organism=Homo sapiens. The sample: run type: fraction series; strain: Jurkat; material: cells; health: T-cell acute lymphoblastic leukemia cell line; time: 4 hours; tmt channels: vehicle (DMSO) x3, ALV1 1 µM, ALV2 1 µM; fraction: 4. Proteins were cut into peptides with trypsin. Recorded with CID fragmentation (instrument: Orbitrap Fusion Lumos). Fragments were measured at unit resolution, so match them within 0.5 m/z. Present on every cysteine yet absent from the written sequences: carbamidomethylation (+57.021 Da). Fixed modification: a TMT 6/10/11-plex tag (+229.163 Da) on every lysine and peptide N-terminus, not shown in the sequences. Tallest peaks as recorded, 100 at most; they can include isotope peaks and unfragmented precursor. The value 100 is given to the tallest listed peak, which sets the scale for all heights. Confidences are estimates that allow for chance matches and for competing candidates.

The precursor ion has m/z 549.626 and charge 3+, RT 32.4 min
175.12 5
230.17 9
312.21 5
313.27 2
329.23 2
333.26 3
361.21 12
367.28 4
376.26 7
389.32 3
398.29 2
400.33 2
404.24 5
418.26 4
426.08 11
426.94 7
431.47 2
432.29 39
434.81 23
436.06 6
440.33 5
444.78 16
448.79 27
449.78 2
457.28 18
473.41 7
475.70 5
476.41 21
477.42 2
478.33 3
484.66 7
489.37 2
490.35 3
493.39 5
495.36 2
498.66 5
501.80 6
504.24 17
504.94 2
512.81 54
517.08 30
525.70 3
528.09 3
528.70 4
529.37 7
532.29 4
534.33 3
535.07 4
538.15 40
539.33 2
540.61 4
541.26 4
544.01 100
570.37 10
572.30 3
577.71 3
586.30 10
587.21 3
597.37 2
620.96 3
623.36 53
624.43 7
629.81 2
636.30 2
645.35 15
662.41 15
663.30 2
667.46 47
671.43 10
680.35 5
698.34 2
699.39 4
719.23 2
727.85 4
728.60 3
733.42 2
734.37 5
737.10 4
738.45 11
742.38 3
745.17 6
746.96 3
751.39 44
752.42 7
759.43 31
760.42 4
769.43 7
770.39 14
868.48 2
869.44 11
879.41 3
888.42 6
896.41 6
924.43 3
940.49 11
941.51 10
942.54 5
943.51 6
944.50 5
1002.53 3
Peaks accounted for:
- 175.12: y1
- 389.32: y3
- 476.41: y4
- 623.36: y5
- 751.39: y6
- 888.42: y7
- 444.78: y7(2+)
- 1002.53: y8
- 501.80: y8(2+)
- 418.26: b2
- 645.35: b4
- 759.43: b5
- 896.41: b6
- 448.79: b6(2+)
- 512.81: b7(2+)
- 586.30: b8(2+)
- 742.38: b5-NH3
- 671.43: b10-H2O(2+)
- 504.24: b7-NH3(2+) or b7-H2O(2+)
- 544.01: prec-H2O(3+)
- 477.42: y4+i
- 624.43: y5+i
- 752.42: y6+i
- 760.42: b5+i
Ranking:
#1 GMVQNHQFSTLR - 99%
Calculated monoisotopic mass: 1645.8561 Da | Bonds covered: 8 of 11 | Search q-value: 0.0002 | Source protein: A-kinase anchor protein 17A (AKAP17A, Q02040) | Species: Homo sapiens | Precursor neutral mass: 1645.856 Da | Stretches of unproven order: G1-M2, V3-Q4, T10-L11